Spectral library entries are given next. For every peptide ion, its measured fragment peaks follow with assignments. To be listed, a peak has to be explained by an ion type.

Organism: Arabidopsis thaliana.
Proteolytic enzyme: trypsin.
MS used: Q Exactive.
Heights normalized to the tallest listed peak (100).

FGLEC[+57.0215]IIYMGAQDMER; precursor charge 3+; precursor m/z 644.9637
• m_z 120.0820 h 17 ion immonium F
• m_z 129.0670 h 5 ion GA internal
• m_z 136.0770 h 74 ion immonium Y
• m_z 175.1200 h 22 ion y1
• m_z 189.0710 h 4 ion MG internal
• m_z 246.1290 h 5 ion C[+57.0215]I-CO internal
• m_z 274.1240 h 6 ion C[+57.0215]I internal
• m_z 304.1630 h 5 ion y2
• m_z 318.1830 h 5 ion b3
• m_z 385.1570 h 5 ion LEC[+57.0215]-H2O internal
• m_z 387.2080 h 7 ion C[+57.0215]II internal
• m_z 403.1670 h 6 ion LEC[+57.0215] internal
• m_z 435.2050 h 29 ion y3
• m_z 447.2260 h 8 ion b4
• m_z 516.2480 h 6 ion LEC[+57.0215]I internal
• m_z 550.2310 h 23 ion y4
• m_z 607.2580 h 12 ion b5
• m_z 661.2670 h 11 ion y5-NH3
• m_z 678.2910 h 21 ion y5
• m_z 692.3450 h 8 ion a6
• m_z 720.3440 h 22 ion b6
• m_z 749.3280 h 17 ion y6
• m_z 789.3220 h 6 ion y7-NH3
• m_z 805.4340 h 5 ion a7
• m_z 806.3510 h 100 ion y7
• m_z 833.4280 h 17 ion b7
• m_z 937.3930 h 35 ion y8
• m_z 996.4950 h 5 ion b8
• m_z 1100.4580 h 29 ion y9
Match confidence: 99%